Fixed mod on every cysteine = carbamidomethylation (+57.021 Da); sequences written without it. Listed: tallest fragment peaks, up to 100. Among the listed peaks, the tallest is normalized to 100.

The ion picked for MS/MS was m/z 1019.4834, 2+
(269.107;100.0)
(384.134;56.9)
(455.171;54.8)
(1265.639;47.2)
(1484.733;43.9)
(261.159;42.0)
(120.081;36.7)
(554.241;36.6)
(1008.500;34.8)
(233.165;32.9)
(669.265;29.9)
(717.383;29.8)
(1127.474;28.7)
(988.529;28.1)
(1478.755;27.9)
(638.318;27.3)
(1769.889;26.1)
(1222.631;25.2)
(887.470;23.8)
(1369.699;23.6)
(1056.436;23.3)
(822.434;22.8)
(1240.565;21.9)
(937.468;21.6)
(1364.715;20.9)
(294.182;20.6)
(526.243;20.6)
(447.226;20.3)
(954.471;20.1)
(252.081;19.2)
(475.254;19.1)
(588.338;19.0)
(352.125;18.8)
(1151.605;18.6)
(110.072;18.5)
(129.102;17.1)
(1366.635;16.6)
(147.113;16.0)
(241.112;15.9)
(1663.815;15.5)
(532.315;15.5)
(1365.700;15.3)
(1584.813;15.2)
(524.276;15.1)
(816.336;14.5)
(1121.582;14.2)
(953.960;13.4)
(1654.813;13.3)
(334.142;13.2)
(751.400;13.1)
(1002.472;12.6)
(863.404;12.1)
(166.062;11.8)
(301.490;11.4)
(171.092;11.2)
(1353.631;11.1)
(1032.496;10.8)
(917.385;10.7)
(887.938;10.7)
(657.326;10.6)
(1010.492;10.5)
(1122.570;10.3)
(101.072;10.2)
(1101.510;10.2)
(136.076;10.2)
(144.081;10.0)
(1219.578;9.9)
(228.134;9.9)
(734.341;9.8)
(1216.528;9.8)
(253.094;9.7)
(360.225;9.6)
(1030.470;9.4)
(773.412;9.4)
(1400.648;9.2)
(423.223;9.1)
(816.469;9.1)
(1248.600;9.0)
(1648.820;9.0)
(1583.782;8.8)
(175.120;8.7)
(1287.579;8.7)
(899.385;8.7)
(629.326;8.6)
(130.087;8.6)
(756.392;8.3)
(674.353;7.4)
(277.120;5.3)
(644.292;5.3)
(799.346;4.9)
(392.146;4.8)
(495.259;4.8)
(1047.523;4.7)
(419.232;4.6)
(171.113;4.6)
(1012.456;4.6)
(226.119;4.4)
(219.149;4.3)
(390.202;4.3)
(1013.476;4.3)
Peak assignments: 110.072 is Imm-H, 120.081 is Imm-F, 129.102 is y1-H2O, 130.087 is y1-NH3, 147.113 is y1, 171.113 is internal AV, 228.134 is internal IN, 241.112 is a2, 253.094 is internal HD, 269.107 is b2, 277.120 is internal EF, 294.182 is y2, 384.134 is b3, 423.223 is y3, 455.171 is b4, 524.276 is y4, 526.243 is a5, 554.241 is b5, 638.318 is y5, 644.292 is b12^2, 669.265 is b6, 751.400 is y6, 816.336 is b7, 822.434 is y7, 899.385 is b8-H2O, 917.385 is b8, 937.468 is y8, 953.960 is y17^2, 1002.472 is a9, 1008.500 is y9, 1010.492 is precursor-H2O^2, 1012.456 is b9-H2O, 1030.470 is b9, 1101.510 is b10, 1121.582 is y10, 1216.528 is b11, 1222.631 is y11, 1287.579 is b12, 1369.699 is y12, 1400.648 is b13, 1484.733 is y13, 1583.782 is y14, 1654.813 is y15, 1769.889 is y16
Peptide: MHDAVDFTLADAINTEFK
Match probability: 0.99
Alternatives: n/a
Calculated mass: 2036.9513 Da
Precursor mass error: +0.4 ppm
Cleavages seen: 17 of 17
Species: Gallus gallus
Residues whose order the peaks leave open: none

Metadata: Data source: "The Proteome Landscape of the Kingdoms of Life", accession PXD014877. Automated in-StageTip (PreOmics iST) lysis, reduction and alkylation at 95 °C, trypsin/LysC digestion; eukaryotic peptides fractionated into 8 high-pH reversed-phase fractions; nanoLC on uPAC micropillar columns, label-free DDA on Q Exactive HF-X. The sample: organism: Gallus gallus; fraction: high-pH fraction 7. Proteins were subjected to digestion with trypsin. Fragmentation technique: HCD.